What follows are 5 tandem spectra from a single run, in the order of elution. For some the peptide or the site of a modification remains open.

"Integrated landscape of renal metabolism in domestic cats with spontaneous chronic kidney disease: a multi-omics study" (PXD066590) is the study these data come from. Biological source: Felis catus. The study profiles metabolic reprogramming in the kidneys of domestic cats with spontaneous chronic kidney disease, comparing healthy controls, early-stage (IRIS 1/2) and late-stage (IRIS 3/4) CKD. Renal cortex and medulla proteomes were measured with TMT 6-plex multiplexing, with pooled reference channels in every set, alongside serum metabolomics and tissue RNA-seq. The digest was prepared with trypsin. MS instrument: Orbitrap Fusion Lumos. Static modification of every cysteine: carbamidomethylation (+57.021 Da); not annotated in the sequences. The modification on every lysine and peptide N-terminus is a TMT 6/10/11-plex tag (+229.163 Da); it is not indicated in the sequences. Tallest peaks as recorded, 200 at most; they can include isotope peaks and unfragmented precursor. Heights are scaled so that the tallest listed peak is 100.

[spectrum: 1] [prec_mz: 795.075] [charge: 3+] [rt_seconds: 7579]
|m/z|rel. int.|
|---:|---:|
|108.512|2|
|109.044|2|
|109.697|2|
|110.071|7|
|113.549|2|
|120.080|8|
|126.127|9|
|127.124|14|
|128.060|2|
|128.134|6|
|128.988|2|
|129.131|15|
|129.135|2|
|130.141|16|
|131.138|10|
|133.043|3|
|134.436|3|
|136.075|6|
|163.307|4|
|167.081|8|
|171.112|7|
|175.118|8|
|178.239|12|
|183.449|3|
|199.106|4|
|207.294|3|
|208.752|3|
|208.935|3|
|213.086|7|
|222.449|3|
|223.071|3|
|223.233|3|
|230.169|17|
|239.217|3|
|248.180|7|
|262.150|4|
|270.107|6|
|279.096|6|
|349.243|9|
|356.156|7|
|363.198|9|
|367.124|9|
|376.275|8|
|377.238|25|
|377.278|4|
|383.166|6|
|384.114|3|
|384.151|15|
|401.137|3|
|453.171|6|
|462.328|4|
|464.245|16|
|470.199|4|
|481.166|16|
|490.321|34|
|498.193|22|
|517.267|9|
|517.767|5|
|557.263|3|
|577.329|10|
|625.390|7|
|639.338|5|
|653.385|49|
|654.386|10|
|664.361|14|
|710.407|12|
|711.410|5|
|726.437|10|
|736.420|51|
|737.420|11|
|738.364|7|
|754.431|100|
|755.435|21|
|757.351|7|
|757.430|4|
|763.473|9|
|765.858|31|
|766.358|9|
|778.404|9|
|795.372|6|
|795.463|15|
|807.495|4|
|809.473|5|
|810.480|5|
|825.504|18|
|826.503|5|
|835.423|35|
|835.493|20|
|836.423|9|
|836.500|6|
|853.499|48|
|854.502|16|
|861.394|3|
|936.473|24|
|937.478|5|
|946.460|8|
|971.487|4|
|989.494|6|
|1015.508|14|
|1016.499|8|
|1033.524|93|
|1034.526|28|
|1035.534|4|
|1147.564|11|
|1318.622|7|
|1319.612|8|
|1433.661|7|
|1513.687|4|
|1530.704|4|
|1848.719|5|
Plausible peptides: {"FLYTVPN[+0.9840]GNNPTGNSLTTSR": "60%", "FLYTVPNGN[+0.9840]NPTGNSLTTSR": "35%"}
Peak identities, assuming the first: 120.08: imm(F); 126.13: tag reporter; 127.12: tag reporter; 128.13: tag reporter; 129.13: tag reporter; 129.14: tag reporter; 130.14: tag reporter; 131.14: tag reporter; 136.08: imm(Y); 171.11: internal PT-CO; 175.12: y1; 199.11: internal PT; 213.09: internal PN[+0.9840]; 230.17: intact tag; 262.15: y2; 270.11: internal PN[+0.9840]G; 349.24: a1; 363.20: y3; 377.24: b1; 383.17: internal GNNP; 384.15: internal PN[+0.9840]GN; 401.14: internal N[+0.9840]GNN; 462.33: a2; 464.25: y4; 490.32: b2; 498.19: internal PN[+0.9840]GNN; 517.27: y10++; 517.77: y10++ iso1; 577.33: y5; 625.39: a3; 653.39: b3; 654.39: b3 iso1; 664.36: y6; 726.44: a4; 736.42: b4-H2O; 737.42: b4-H2O iso1; 754.43: b4; 755.44: b4 iso1; 757.35: y15-NH3++; 765.86: y15++; 766.36: y15++ iso1; 778.40: y7; 825.50: a5; 826.50: a5 iso1; 835.42: y8; 835.49: b5-H2O; 836.42: y8 iso1; 836.50: b5-H2O iso1; 853.50: b5; 854.50: b5 iso1; 936.47: y9; 937.48: y9 iso1; 1015.51: y10-H2O; 1016.50: y10-NH3; 1033.52: y10; 1034.53: y10 iso1; 1035.53: y10 iso2; 1147.56: y11; 1318.62: y13; 1433.66: y14; 1513.69: y15-NH3; 1530.70: y15

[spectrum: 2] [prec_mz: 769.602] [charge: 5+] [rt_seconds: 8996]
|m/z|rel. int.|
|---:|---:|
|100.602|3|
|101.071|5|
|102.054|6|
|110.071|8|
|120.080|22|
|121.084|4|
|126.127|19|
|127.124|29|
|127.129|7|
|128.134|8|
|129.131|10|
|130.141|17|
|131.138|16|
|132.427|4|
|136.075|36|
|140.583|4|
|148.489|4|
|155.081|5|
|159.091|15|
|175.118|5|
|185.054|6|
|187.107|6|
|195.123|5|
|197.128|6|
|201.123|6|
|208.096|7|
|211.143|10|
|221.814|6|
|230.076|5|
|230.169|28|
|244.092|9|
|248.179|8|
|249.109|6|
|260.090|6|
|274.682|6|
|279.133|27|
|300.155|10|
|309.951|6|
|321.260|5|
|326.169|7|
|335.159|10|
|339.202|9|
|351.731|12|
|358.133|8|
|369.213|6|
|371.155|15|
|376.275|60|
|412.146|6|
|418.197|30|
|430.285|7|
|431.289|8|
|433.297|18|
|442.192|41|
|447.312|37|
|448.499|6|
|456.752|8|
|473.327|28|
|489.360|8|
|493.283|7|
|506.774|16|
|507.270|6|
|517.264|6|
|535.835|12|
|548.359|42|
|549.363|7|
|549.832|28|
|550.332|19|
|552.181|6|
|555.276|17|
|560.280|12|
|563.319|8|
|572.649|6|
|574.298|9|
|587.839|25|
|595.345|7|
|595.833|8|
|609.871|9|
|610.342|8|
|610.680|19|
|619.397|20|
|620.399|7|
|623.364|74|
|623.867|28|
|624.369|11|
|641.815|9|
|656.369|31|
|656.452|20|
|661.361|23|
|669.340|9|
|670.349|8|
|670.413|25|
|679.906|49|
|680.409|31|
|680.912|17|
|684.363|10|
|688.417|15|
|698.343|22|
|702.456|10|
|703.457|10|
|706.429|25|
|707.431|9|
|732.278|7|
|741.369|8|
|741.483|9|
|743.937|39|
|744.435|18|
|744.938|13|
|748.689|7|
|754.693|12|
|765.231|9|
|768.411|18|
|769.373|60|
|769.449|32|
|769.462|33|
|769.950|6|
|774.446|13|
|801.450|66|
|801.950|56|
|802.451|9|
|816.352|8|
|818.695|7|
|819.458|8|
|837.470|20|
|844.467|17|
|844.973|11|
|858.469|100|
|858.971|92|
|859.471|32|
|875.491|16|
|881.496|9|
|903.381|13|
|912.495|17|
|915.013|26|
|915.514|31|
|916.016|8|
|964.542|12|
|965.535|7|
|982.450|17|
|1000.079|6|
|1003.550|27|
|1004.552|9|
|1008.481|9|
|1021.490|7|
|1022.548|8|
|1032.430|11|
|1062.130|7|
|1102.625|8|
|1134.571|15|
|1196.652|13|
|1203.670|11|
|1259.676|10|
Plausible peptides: {"KDPEGLFLQDNIVAEFSVDEN[+0.9840]GQMSATAK at M+2": "90%"}
Matched intensity: 51%
Peak identities: 101.07: imm(Q); 102.05: imm(E); 120.08: imm(F); 121.08: imm(F) iso1; 126.13: tag reporter; 127.12: tag reporter; 127.13: tag reporter; 128.13: tag reporter; 129.13: tag reporter; 130.14: tag reporter; 131.14: tag reporter; 187.11: internal SV; 230.08: internal DN; 230.17: intact tag; 244.09: internal QD; 274.68: y3++; 300.16: internal EGL; 351.73: b2++; 358.13: internal QDN; 376.28: y1; 430.29: y2-NH3; 447.31: y2; 548.36: y3; 549.36: y3 iso1; 549.83: b6++; 550.33: b6++ iso1; 619.40: y4; 620.40: y4 iso1; 623.36: b7++; 623.87: b7++ iso1; 624.37: b7++ iso2; 679.91: b8++; 680.41: b8++ iso1; 680.91: b8++ iso2; 688.42: y5-H2O; 702.46: b2; 703.46: b2 iso1; 706.43: y5; 707.43: y5 iso1; 743.94: b9++; 744.44: b9++ iso1; 744.94: b9++ iso2; 801.45: b10++; 801.95: b10++ iso1; 802.45: b10++ iso2; 819.46: y6-H2O; 837.47: y6; 858.47: b11++; 858.97: b11++ iso1; 859.47: b11++ iso2; 915.01: b12++; 915.51: b12++ iso1; 916.02: b12++ iso2; 964.54: b13++; 1022.55: y8

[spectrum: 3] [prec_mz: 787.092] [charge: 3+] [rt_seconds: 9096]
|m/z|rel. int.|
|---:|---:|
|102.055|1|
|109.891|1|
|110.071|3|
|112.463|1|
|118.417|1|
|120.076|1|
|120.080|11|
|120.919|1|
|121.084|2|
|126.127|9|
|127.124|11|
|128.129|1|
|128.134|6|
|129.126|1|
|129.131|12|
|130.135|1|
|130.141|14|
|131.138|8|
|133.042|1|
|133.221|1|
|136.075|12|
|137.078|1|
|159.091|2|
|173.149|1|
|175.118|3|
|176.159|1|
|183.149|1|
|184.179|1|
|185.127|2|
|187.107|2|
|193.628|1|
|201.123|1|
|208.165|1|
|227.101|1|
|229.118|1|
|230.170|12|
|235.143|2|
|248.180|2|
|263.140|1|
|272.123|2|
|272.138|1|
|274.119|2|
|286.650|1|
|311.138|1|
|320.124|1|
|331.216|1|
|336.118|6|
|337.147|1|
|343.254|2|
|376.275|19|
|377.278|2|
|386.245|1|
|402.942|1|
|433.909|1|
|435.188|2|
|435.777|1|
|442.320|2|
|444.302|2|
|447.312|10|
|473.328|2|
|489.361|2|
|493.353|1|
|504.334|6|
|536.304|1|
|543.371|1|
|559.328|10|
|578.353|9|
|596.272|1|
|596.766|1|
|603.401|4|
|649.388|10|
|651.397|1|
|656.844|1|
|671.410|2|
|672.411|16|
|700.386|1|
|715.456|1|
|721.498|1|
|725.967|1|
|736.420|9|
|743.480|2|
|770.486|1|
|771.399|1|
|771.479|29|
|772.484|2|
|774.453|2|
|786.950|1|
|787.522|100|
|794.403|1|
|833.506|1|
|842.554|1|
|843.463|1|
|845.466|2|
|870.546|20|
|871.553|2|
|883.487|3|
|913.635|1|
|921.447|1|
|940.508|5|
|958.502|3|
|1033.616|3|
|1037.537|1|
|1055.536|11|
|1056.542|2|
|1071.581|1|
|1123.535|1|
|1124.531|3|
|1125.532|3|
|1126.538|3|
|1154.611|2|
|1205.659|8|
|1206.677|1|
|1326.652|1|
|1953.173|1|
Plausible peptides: {"TIDLVVYGDVN[+0.9840]GFSAMAK": "99%"}
Matched intensity: 60%
Peak identities: 120.08: imm(F); 121.08: imm(F) iso1; 126.13: tag reporter; 127.12: tag reporter; 128.13: tag reporter; 128.13: tag reporter; 129.13: tag reporter; 129.13: tag reporter; 130.14: tag reporter; 130.14: tag reporter; 131.14: tag reporter; 136.08: imm(Y); 137.08: imm(Y) iso1; 201.12: internal ID-CO; 229.12: internal ID; 230.17: intact tag; 235.14: internal VY-CO; 263.14: internal VY; 272.12: internal GDV; 320.12: internal N[+0.9840]GF; 331.22: b1; 336.12: internal YGD; 376.28: y1; 377.28: y1 iso1; 435.19: internal VYGD; 444.30: b2; 447.31: y2; 559.33: b3; 578.35: y3; 649.39: y4; 672.41: b4; 736.42: y5; 743.48: a5; 771.48: b5; 772.48: b5 iso1; 842.55: a6; 870.55: b6; 871.55: b6 iso1; 883.49: y6; 940.51: y7; 1033.62: b7; 1055.54: y8; 1056.54: y8 iso1; 1154.61: y9; 1205.66: b9; 1326.65: y11

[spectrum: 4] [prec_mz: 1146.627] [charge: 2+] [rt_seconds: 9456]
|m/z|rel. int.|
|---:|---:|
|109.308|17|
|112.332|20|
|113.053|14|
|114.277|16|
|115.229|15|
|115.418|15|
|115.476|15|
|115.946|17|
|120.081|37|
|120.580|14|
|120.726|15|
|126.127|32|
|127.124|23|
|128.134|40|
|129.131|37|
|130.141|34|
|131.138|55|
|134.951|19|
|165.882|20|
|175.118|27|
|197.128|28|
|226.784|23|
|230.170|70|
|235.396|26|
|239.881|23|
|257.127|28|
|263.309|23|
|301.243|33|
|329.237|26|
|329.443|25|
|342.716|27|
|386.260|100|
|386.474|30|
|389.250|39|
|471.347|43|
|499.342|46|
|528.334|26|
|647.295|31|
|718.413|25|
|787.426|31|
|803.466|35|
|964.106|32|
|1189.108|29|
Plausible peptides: {"VGLPEFAEYLGVPVSDTLR at M+1": "75%"}
Peak identities: 120.08: imm(F); 126.13: tag reporter; 127.12: tag reporter; 128.13: tag reporter; 129.13: tag reporter; 130.14: tag reporter; 131.14: tag reporter; 175.12: y1; 230.17: intact tag; 301.24: a1; 329.24: b1; 386.26: b2; 389.25: y3; 471.35: a3; 499.34: b3; 787.43: y7

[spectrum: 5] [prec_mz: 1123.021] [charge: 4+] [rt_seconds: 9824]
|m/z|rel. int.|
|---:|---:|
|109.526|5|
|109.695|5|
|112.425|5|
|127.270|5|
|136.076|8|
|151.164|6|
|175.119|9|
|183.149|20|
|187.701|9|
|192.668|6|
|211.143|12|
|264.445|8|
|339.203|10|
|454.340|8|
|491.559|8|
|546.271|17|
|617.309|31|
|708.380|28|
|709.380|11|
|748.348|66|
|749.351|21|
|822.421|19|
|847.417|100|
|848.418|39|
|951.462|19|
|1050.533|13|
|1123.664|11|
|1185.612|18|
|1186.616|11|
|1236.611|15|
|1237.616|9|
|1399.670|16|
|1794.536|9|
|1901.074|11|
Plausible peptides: {"SNDAMVPIAGIMN[+0.9840]GYDVEFDDSEQFIYWVENPGEIHR at M+1": "85%"}
Matched intensity: 84%
Peak identities: 136.08: imm(Y); 175.12: y1; 183.15: internal PI-CO; 211.14: internal PI; 339.20: internal PIAG; 546.27: b3; 617.31: b4; 708.38: y6; 709.38: y6 iso1; 748.35: b5; 749.35: b5 iso1; 822.42: y7; 847.42: b6; 848.42: b6 iso1; 951.46: y8; 1050.53: y9; 1185.61: b10; 1186.62: b10 iso1; 1236.61: y10; 1237.62: y10 iso1; 1399.67: y11